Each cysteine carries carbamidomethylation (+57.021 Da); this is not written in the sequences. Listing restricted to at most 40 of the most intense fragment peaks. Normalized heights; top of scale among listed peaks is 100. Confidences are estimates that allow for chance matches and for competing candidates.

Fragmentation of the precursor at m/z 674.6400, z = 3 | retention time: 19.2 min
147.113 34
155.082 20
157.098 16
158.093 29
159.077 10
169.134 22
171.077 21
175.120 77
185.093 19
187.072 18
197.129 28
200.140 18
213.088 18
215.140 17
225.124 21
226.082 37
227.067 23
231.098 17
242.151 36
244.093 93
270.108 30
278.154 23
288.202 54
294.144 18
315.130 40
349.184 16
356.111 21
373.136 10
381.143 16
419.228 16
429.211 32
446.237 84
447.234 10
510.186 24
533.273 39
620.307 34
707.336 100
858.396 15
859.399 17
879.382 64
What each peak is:
| m/z | ion |
|---|---|
| 157.10 | int SP-CO |
| 158.09 | y1-NH3 |
| 159.08 | int DA-CO |
| 175.12 | y1 |
| 185.09 | int SP |
| 187.07 | int DA |
| 213.09 | int TE-H2O |
| 225.12 | b2-NH3 |
| 226.08 | int EN-H2O |
| 231.10 | int TE |
| 242.15 | b2 |
| 244.09 | int EN |
| 349.18 | y3 |
| 373.14 | int QED |
| 429.21 | y4-NH3 |
| 446.24 | y4 |
| 533.27 | y5 |
| 620.31 | y6 |
| 707.34 | y7 |
| 879.38 | y9 |
Leading candidate: IQEDATENIEGDSSSPSSR (90%)
Molecular formula: C79H128N24O38
Mass error: +7.9 ppm
Matched intensity: 62%
Protein: V-type proton ATPase 116 kDa subunit a 4 (ATP6V0A4, Q9HBG4)
Species: Homo sapiens
Stretches of unproven order: I1-Q2, E3-E10, G11-D12

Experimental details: Source organism: Homo sapiens. The sample: material: urinary exosomes. The digestion used trypsin. Fragment ions were generated by HCD.